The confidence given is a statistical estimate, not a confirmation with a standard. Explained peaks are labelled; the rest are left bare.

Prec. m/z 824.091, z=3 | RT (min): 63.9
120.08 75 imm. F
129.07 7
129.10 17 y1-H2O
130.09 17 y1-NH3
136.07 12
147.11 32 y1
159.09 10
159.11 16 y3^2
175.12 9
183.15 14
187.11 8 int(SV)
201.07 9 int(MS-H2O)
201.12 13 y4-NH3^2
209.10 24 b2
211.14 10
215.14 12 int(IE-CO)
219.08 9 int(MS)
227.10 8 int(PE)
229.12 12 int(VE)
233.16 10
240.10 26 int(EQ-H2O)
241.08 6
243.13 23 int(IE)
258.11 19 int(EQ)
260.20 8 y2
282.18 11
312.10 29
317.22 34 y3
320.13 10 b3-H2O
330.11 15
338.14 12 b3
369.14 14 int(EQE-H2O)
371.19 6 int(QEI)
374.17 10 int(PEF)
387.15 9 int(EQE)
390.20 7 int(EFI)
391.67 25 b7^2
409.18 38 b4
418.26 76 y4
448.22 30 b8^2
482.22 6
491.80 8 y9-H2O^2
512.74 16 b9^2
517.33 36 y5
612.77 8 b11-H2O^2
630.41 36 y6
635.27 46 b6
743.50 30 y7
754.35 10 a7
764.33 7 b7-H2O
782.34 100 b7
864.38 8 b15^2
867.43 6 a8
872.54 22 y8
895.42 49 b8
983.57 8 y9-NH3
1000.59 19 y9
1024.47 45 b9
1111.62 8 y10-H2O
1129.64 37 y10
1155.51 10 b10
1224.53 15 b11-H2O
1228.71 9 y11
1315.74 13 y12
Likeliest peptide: HAEAPEFIEMSVEQEILVTGIK
Posterior probability: 99%
Mods: none | Explained intensity: 89% | Source protein: ATP synthase F(1) complex catalytic subunit beta, mitochondrial (Atp5f1b, P56480) | Precursor neutral mass: 2469.251 Da

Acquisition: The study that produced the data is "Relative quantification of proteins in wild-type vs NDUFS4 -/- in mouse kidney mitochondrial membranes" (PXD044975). Biological source: Mus musculus. Recorded for this sample: material: kidney mitochondrial membranes; genotype: Ndufs4 knockout (-/-); health: Leigh syndrome model; time: age 4-5 weeks. The digest was prepared with trypsin. Fragmentation was carried out by HCD, with Q Exactive HF as the instrument.